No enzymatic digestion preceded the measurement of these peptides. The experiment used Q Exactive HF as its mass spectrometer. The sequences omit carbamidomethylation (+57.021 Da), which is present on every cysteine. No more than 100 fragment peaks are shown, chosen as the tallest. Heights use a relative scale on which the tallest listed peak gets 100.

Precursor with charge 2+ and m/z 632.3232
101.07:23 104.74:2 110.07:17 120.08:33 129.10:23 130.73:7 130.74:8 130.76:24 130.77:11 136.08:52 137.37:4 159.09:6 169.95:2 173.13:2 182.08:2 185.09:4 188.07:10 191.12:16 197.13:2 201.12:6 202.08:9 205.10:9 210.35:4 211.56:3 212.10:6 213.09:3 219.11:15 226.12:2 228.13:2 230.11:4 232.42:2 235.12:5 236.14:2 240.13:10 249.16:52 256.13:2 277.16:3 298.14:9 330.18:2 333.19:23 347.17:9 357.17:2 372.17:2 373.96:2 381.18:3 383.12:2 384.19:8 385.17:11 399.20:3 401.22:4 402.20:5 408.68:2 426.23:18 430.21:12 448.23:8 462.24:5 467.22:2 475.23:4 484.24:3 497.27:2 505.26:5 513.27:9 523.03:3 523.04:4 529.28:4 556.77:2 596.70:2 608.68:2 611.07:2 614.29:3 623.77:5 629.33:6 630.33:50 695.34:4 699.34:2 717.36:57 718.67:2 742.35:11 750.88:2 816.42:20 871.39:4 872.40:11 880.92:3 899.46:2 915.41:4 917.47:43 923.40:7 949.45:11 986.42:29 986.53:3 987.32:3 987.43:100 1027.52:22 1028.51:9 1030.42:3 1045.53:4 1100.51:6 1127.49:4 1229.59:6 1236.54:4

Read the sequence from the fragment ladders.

Precursor neutral mass is 1262.632 Da (m/z 632.3232, charge state 2+).

From a start of water plus a proton (19.018), the y ions read from the C-terminal end:
y1 205.10: +186.08 = W
y2 333.19: +128.09 = K
y3 462.24: +129.05 = E
y5 630.33: +168.09 = a gap that could be A + P
y6 717.36: +87.03 = S
y7 816.42: +99.06 = V
y8 917.47: +101.05 = T
y9 1045.53: +128.06 = Q
From the end of the y ladder to the whole peptide (MH+): 218.11 = a gap that could be A + F

b-ion series, N-terminus onward, starting at 1.007 (a proton):
b2 219.11: +218.10 = a gap that could be A + F
b3 347.17: +128.06 = Q

Together the steps give (218.10 Da)QTVS(168.09 Da)EKW, with each open stretch written as its mass.

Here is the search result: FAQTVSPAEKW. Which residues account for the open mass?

FA weighs 218.106, for the gap of 218.10.
PA weighs 168.090, for the gap of 168.09.
Whole peptide: calculated 1262.630 Da, measured 1262.632.

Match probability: 99%
Ion assignments:
* 717.36 = y6
* 630.33 = y5
* 917.47 = y8
* 120.08 = imm F
* 101.07 = imm Q
* 333.19 = y2
* 1027.52 = y9-H2O
* 816.42 = y7
* 426.23 = int PAEK
* 191.12 = a2
* 219.11 = b2
* 430.21 = b4-H2O
* 385.17 = int SPAE
* 347.17 = b3
* 298.14 = int PAE
* 1028.51 = y9-NH3
* 205.10 = y1
* 159.09 = imm W
* 462.24 = y3
* 1045.53 = y9
* 529.28 = b5-H2O
* 256.13 = int SPA
* 899.46 = y8-H2O
* 699.34 = y6-H2O
Likely interfering peptide: YIDEQFERY [z=2] - y1 182.08, b2 277.16, y3 467.22, y4 614.29, y5 742.35, y6 871.39, y7 986.42